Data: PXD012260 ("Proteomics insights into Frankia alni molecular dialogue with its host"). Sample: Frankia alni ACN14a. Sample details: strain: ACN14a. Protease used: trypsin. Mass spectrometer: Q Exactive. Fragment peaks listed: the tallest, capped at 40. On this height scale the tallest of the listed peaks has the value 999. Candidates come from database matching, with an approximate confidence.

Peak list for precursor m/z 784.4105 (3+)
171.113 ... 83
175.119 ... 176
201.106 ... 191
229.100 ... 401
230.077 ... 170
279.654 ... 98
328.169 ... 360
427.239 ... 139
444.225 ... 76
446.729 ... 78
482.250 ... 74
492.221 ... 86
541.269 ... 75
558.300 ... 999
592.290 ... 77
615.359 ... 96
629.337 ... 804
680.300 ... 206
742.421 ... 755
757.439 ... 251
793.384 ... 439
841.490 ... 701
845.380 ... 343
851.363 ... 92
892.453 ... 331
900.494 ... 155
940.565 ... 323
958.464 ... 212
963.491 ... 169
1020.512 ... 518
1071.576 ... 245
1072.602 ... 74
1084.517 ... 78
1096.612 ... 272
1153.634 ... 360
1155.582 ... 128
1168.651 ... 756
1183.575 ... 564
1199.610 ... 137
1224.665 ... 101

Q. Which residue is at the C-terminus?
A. R = arginine.

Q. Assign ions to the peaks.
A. y1 +R (175.119), y6 (558.300), y6++ (279.654), y7 +A (629.337), y8 +L (742.421), y9 +V (841.490), y10 +V (940.565), y12 +PM (1168.651), b7 (680.300), b8 +L (793.384), b9 +V (892.453), b9++ (446.729), b10 +A (963.491), b10++ (482.250), b11 +G (1020.512), b12 +Y (1183.575), b12++ (592.290), y5-NH3 (444.225), y6-NH3 (541.269), a12 (1155.582), int. VA (171.113), int. PM-CO (201.106), int. PM (229.100), int. PMV (328.169), int. PMVV (427.239)

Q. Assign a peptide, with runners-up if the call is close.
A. VHAEGGELVAGYPMVVLAPASGAR
Estimated probability: 99%

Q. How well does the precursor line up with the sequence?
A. The calculated m/z is 784.4107, so the error is -0.3 ppm.

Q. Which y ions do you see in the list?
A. y1, y6, y7, y8, y9, y10 and y12.

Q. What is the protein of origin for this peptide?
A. EF-hand domain-containing protein (FRAAL2455, Q0RMZ2), residues 341 to 364.